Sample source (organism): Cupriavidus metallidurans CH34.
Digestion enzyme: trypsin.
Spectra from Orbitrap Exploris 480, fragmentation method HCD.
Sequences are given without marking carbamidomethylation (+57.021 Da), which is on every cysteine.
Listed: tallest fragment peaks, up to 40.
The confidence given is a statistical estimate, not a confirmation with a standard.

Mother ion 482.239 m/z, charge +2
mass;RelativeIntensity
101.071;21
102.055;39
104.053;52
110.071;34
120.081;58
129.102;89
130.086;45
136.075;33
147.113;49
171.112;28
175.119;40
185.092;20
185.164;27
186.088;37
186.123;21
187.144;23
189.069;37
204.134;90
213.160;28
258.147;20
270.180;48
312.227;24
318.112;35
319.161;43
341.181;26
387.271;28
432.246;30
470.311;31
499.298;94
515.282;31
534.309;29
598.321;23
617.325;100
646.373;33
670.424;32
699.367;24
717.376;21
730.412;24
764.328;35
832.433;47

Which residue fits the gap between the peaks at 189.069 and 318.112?
The distance between the peaks is 129.043, which fits the residue mass of glutamate (E), 129.043.

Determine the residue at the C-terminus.
Arginine, i.e. R.

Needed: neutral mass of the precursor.
The expression (m/z − 1.00728) × 2 evaluates to 962.463 Da.

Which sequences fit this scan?
MGEFPVGAR
Confidence: 0.99
Also possible: none in contention

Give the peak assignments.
{"imm. E": 102.055, "imm. M": 104.053, "imm. F": 120.081, "y1": 175.119, "b2": 189.069, "b3": 318.112, "y5": 499.298, "y6": 646.373, "y8": 832.433}
Probably co-isolated: KESGITTLGQLDGK (3+, m/z 482.93): y1 147.113, y2 204.134, b2 258.147, y3 319.161, y4 432.246, b5 515.282, y6 617.325, b7 717.376, y7 730.412